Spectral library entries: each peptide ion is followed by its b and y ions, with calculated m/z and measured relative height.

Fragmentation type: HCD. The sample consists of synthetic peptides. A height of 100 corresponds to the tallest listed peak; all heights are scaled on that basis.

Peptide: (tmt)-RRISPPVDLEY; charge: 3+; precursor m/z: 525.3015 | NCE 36
182.081  13 (y1)
468.801  2 (b6 2+)
518.335  4 (b7 2+)
575.848  100 (b8 2+)
632.390  8 (b9 2+)
696.912  9 (b10 2+)

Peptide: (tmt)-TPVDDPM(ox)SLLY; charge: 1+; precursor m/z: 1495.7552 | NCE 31
331.218  20 (b1)
527.339  8 (b3)
642.366  38 (b4)
739.370  8 (y6)
757.393  100 (b5)
854.446  3 (b6)
1001.481  2 (b7)
1088.513  4 (b8)
1165.545  2 (y10)
1201.597  5 (b9)
1314.681  5 (b10)

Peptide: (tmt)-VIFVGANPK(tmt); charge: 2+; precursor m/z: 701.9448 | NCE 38
329.239  78 (b1)
376.276  14 (y1)
442.323  55 (b2)
473.328  100 (y2)
587.371  20 (y3)
589.391  50 (b3)
658.409  9 (y4)
688.460  23 (b4)
715.430  41 (y5)
745.481  15 (b5)
814.498  18 (y6)
816.518  15 (b6)
930.561  18 (b7)
961.567  17 (y7)
1074.651  12 (y8)

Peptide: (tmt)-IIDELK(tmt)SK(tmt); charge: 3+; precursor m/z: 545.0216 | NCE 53
343.254  100 (b1)
376.276  35 (y1)
410.786  2 (y3 2+)
456.338  22 (b2)
463.308  53 (y2)
467.328  4 (y4 2+)
531.850  5 (y5 2+)
571.365  78 (b3)
589.363  3 (y6 2+)
645.905  2 (y7 2+)
700.408  37 (b4)
813.492  9 (b5)

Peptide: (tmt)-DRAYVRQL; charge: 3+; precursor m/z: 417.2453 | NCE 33
132.102  26 (y1)
251.153  100 (b2 2+)
260.160  7 (y2)
286.671  14 (b3 2+)
339.700  3 (y5 2+)
345.197  56 (b1)
368.203  65 (b4 2+)
416.262  32 (y3)
417.737  59 (b5 2+)
453.269  46 (y7 2+)
495.788  40 (b6 2+)
515.330  40 (y4)
559.817  2 (b7 2+)
678.393  19 (y5)
735.399  1 (b4)
749.430  16 (y6)
834.467  2 (b5)

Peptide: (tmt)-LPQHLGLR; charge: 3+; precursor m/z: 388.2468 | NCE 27
175.119  15 (y1)
288.203  2 (y2)
298.187  34 (y5 2+)
343.254  54 (b1)
345.224  83 (y3)
353.216  53 (b4 2+)
409.758  9 (b5 2+)
410.743  10 (y7 2+)
438.269  7 (b6 2+)
440.307  6 (b2)
458.309  91 (y4)
494.811  1 (b7 2+)
568.366  100 (b3)
595.367  33 (y5)
705.424  8 (b4)
723.426  2 (y6)
820.479  2 (y7)

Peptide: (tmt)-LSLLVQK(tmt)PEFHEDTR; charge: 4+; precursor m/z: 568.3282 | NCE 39
175.119  8 (y1)
276.167  100 (y2)
329.151  16 (y5 2+)
343.254  11 (b1)
391.194  8 (y3)
402.685  5 (y6 2+)
430.286  35 (b2)
515.733  6 (y8 2+)
520.236  16 (y4)
543.370  80 (b3)
584.359  3 (b11 3+)
620.923  32 (b7 2+)
656.454  64 (b4)
657.295  15 (y5)
665.715  3 (b13 3+)
694.362  12 (y9 2+)
733.971  17 (b9 2+)
755.523  14 (b5)
758.391  10 (y10 2+)
804.363  12 (y6)
807.505  4 (b10 2+)
864.468  2 (y12 2+)
883.581  4 (b6)
933.406  4 (y7)
1030.459  21 (y8)

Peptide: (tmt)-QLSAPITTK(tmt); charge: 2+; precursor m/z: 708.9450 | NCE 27
358.229  65 (b1)
376.276  28 (y1)
471.313  49 (b2)
477.323  19 (y2)
558.345  33 (b3)
578.371  21 (y3)
629.382  92 (b4)
788.508  100 (y5)
839.519  12 (b6)
859.545  20 (y6)
940.567  6 (b7)
946.577  36 (y7)
1041.614  8 (b8)
1059.661  27 (y8)

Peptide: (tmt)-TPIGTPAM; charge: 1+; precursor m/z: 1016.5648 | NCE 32
221.095  2 (y2)
318.148  39 (y3)
331.218  79 (b1)
419.196  5 (y4)
428.271  2 (b2)
476.217  2 (y5)
541.355  39 (b3)
598.376  54 (b4)
686.354  42 (y7)
699.424  100 (b5)
867.514  17 (b7)

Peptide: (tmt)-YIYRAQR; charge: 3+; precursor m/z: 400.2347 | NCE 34
175.119  100 (y1)
303.178  16 (y2)
347.193  6 (y5 2+)
374.215  66 (y3)
393.234  88 (b1)
403.735  25 (y6 2+)
413.245  27 (b4 2+)
448.763  10 (b5 2+)
506.318  88 (b2)
512.792  34 (b6 2+)
669.381  12 (b3)